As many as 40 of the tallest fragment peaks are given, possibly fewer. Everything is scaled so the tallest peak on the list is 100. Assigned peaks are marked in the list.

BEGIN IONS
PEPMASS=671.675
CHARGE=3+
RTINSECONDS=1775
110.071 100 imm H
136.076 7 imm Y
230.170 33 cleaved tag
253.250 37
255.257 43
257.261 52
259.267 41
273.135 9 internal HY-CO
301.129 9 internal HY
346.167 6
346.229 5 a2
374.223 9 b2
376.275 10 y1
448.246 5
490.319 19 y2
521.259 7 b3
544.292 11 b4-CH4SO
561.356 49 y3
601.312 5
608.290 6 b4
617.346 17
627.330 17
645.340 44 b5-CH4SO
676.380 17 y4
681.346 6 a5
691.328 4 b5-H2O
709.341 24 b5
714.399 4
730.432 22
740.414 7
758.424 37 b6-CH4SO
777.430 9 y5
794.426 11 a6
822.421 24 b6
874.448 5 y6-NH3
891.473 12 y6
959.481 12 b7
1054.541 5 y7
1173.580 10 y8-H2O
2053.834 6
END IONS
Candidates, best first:
- [TMT6plex]-GSM[Oxidation]STIHYNTN[Deamidated]ANK[TMT6plex] (confidence 0.99)
PTMs: a TMT 6/10/11-plex tag on the N-terminus, oxidation on M3, deamidation on N11 and a TMT 6/10/11-plex tag on K14
Elemental formula: C79[13C]8H139N21[15N]2O29S
Calculated mass: 2012.0039 Da
Explained intensity: 65%
Backbone bonds with an ion: 12 of 13
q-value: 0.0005
Source protein: p54 protein (p54, O49927)
Species: Pisum sativum
Residues whose order the peaks leave open: G1-S2

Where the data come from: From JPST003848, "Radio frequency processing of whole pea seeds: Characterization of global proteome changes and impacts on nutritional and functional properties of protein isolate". In terms of species, the sample is from Lathyrus oleraceus subsp. oleraceus. Experimental condition: material: seed protein isolate. Proteins were subjected to digestion with trypsin. MS used: Q Exactive.